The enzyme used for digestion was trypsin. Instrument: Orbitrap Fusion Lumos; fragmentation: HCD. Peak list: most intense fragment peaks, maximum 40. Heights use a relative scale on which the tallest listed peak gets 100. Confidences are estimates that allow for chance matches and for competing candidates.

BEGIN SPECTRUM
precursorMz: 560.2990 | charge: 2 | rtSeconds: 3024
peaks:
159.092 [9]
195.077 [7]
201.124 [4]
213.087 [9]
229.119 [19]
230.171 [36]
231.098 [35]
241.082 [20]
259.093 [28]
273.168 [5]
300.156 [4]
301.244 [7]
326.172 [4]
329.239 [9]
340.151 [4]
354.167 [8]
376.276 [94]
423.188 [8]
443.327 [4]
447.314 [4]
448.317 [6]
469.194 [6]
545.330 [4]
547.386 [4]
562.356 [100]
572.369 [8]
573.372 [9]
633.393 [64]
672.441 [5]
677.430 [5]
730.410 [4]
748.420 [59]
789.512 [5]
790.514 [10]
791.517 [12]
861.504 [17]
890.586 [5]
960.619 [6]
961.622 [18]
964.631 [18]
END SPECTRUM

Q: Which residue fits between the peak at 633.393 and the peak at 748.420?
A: Taking the difference yields 115.027, in agreement with aspartate (D), residue mass 115.027.

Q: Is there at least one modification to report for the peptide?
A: Modified: yes (a TMT 6/10/11-plex tag on K7).

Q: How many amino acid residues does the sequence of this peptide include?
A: Peptide length = 7 residues.

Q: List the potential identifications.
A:
1. EELDAWK(tmt) - very strong

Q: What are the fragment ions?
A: y2 = 562.356, y1 = 376.276, y3 = 633.393, y4 = 748.420, tag ion = 230.171, a2 = 231.098, b2 = 259.093, b2-H2O = 241.082, int. LD = 229.119, y5 = 861.504, imm. W = 159.092, b3-H2O = 354.167, b4-H2O = 469.194, int. LD-CO = 201.124, y4-H2O = 730.410, int. LDA = 300.156, y2-NH3 = 545.330

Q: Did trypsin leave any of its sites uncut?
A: No.

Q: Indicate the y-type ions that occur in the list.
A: y1, y2, y3, y4 and y5.

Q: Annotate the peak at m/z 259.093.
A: m/z 259.093 is identified as b2, representing the first 2 residues (EE), charge 1+.